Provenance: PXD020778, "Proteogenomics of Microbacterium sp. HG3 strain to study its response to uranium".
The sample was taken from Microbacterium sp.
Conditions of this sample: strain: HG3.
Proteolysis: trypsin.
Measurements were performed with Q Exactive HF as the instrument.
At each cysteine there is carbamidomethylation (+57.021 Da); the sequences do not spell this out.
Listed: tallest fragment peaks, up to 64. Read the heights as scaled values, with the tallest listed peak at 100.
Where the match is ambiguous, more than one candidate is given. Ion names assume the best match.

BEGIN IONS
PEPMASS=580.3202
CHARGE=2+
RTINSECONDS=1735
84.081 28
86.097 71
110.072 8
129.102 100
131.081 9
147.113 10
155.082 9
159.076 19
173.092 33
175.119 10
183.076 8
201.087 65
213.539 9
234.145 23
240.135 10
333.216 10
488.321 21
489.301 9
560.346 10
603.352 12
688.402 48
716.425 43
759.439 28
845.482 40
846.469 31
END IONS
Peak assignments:
84.081	Imm-K-NH3
86.097	Imm-L/I
129.102	y(1)-H2O
131.081	SA-CO internal
147.113	y(1)
159.076	SA internal
173.092	a(2)
183.076	b(2)-H2O
201.087	b(2)
234.145	y(2)
333.216	y(3)
489.301	y(5)
560.346	y(6)
688.402	y(8)
759.439	y(9)
846.469	y(10)
Suggested sequence: EALSAGAAGVVSK (confidence 0.99)
PTMs: none
Formula: C49H86N14O18
Intensity explained: 76%
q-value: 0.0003